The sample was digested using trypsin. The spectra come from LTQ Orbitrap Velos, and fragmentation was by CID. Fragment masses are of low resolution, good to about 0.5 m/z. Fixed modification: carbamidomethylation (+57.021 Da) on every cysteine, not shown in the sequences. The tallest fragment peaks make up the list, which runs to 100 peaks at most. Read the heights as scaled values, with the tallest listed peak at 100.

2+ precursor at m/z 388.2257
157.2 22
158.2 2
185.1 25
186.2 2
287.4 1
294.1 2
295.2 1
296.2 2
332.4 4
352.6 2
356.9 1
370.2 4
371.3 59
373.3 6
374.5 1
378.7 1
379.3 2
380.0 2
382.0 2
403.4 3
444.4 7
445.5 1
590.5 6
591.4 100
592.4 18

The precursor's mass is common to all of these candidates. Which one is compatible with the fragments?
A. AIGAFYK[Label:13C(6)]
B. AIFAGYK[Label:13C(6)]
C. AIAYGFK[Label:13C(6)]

Candidate B, AIFAGYK[Label:13C(6)].

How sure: 98%
Peak assignments: 157.2 (a2), 185.1 (b2), 332.4 (b3), 373.3 (y3), 374.5 (y3 13C), 403.4 (b4), 444.4 (y4), 445.5 (y4 13C), 591.4 (y5), 592.4 (y5 13C)